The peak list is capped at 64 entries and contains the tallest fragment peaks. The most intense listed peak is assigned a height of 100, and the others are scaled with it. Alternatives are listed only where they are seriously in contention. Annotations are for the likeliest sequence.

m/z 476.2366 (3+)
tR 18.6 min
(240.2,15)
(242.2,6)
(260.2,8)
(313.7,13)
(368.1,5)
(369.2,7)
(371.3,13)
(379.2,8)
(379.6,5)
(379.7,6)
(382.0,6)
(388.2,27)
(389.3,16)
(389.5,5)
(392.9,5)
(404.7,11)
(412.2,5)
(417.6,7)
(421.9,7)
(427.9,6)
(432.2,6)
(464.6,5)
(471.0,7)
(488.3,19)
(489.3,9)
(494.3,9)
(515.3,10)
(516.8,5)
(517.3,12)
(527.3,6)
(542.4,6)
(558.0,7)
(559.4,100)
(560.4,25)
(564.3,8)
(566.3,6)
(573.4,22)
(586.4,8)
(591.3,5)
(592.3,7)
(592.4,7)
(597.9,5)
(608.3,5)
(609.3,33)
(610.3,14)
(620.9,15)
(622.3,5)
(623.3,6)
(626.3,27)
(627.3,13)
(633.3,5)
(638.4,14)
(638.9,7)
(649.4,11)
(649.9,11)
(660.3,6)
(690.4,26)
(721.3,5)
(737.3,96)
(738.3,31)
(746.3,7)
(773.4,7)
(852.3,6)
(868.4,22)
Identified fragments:
m/z 242.2: y2-H2O
m/z 260.2: y2
m/z 369.2: b6++
m/z 371.3: y3-H2O
m/z 389.3: y3
m/z 488.3: y4
m/z 494.3: b4
m/z 542.4: y5-NH3
m/z 559.4: y5
m/z 560.4: y5 13C
m/z 591.3: b5-H2O
m/z 592.3: b5-NH3
m/z 609.3: b5
m/z 610.3: b5 13C
m/z 690.4: y6
m/z 737.3: b6
m/z 738.3: b6 13C
m/z 868.4: b7
Top hit: LHNEDQMAVEKL 99%
PTMs: none
Elemental formula: C60H99N17O21S
Theoretical neutral mass: 1425.6922 Da
Error: -3.0 ppm
Cleavages seen: 7 of 11
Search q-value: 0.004
Protein's organism: Homo sapiens
Precursor neutral mass: 1425.688 Da

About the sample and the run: Organism of origin: Homo sapiens. The sample: material: neural retina; clinical group: healthy (no visual impairment). Cleavage enzyme: chymotrypsin. MS instrument: timsTOF Pro 2. Expect fragment mass errors of up to 0.5 m/z.